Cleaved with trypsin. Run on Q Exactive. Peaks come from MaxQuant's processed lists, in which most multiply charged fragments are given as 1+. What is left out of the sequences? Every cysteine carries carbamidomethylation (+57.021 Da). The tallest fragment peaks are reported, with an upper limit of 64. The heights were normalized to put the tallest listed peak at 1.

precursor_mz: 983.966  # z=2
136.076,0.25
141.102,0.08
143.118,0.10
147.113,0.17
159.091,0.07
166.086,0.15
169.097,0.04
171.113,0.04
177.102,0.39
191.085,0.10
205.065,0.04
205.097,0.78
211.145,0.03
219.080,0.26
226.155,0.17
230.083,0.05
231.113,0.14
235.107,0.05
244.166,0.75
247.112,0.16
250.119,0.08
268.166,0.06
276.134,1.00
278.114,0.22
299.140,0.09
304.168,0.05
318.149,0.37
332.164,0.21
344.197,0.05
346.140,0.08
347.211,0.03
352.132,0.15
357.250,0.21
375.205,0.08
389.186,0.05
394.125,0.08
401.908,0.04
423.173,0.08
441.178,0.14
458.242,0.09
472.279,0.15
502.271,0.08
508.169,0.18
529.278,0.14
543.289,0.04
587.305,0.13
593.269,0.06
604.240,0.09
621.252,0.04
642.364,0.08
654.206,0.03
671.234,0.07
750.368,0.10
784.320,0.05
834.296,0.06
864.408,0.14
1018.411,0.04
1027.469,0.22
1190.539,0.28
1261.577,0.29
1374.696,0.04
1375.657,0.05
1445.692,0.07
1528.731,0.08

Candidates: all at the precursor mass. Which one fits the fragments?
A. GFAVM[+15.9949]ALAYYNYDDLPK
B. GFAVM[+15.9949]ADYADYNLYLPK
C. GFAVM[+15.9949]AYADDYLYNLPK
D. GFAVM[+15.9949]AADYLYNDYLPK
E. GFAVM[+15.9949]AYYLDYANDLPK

A, sequence GFAVM[+15.9949]ALAYYNYDDLPK.

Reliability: very high, 99%
Peak identities:
* 276.13 = b3
* 205.10 = b2
* 244.17 = y2
* 177.10 = a2
* 318.15 = internal-AVM[+15.9949]
* 1261.58 = y10
* 1190.54 = y9
* 219.08 = internal-M[+15.9949]A
* 136.08 = imm(Y)
* 1027.47 = y8
* 278.11 = internal-YN
* 357.25 = y3
* 332.16 = internal-M[+15.9949]AL
* 508.17 = internal-NYDD
* 147.11 = y1
* 226.16 = y2-H2O
* 247.11 = internal-VM[+15.9949]
* 472.28 = y4
* 441.18 = internal-YYN
* 529.28 = b6-CH4SO
* 864.41 = y7
* 587.31 = y5
* 143.12 = internal-AV-CO
* 750.37 = y6
* 191.09 = internal-M[+15.9949]A-CO
* 458.24 = b5-CH4SO
* 604.24 = internal-YYNY
* 250.12 = internal-YN-CO
* 1528.73 = y13-CH4SO
* 394.13 = internal-YDD
* 642.36 = b7-CH4SO
* 375.21 = b4
* 1445.69 = y12
* 235.11 = internal-AY
* 389.19 = internal-AVM[+15.9949]A
* 171.11 = internal-AV
* 347.21 = a4
* 211.15 = internal-LP